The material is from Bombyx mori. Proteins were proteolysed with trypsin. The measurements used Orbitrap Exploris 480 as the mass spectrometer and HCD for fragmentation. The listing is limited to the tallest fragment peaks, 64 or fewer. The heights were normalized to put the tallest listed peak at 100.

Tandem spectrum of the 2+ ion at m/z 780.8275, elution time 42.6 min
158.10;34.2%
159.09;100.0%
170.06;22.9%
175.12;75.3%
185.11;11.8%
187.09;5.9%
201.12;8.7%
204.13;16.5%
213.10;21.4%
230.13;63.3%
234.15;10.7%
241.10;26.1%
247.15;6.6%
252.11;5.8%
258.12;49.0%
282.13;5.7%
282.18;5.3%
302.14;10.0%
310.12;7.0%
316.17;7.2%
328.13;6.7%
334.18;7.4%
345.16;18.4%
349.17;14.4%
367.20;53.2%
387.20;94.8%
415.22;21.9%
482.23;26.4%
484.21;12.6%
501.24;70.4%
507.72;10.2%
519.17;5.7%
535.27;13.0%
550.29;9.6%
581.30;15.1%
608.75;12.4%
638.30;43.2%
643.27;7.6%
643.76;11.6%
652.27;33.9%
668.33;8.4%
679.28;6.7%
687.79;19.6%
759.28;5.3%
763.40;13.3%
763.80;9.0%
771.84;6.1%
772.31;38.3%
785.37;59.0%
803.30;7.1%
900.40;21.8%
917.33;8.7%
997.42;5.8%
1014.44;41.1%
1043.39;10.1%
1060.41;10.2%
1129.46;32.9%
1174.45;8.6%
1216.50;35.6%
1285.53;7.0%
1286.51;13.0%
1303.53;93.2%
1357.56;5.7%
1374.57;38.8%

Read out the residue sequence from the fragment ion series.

Converting the precursor at m/z 780.8275 (2+) to neutral mass gives 1559.640 Da.

y series, C-terminal residue first, counted from water plus a proton (19.018):
y1 175.12: +156.10 = R
y3 387.20: +212.08 = a gap that may be D + P (this step gives no order)
y4 501.24: +114.04 = N
y5 638.30: +137.06 = H
y6 785.37: +147.07 = F
y7 900.40: +115.03 = D
y8 1014.44: +114.04 = N
y9 1129.46: +115.02 = D
y10 1216.50: +87.04 = S
y11 1303.53: +87.03 = S
y12 1374.57: +71.04 = A
From: last y ion; to: whole peptide (MH+); difference: 186.08 = W

Reading from the N-terminal end, the b series starts at a proton (1.007):
b2 258.12: +257.11 = a gap that may be A + W, or E + Q (this step gives no order)
b3 345.16: +87.04 = S
b(n) 1060.41: +715.25 = a gap, left open
b(n) 1174.45: +114.04 = N
Interval from the last b ion to the full peptide (MH+ less H2O): 368.19 = a gap, left open

What the steps support is WASSDNDFHN<212.08>R; they leave the rest open.

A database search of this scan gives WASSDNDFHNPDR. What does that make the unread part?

212.08 = PD (calculated 212.080)
Calculated mass 1559.639 Da; observed 1559.640 Da.

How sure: 99%
Fragment assignments: 159.09 imm(W); 175.12 y1; 230.13 a2; 252.11 int(HN); 258.12 b2; 345.16 b3; 387.20 y3; 484.21 y4-NH3; 501.24 y4; 507.72 y8++; 608.75 y10++; 638.30 y5; 643.27 y11-H2O++; 643.76 y11-NH3++; 652.27 y11++; 687.79 y12++; 772.31 parent-NH3++; 785.37 y6; 900.40 y7; 997.42 y8-NH3; 1014.44 y8; 1043.39 b9-NH3; 1060.41 b9; 1129.46 y9; 1174.45 b10; 1216.50 y10; 1285.53 y11-H2O; 1286.51 y11-NH3; 1303.53 y11; 1374.57 y12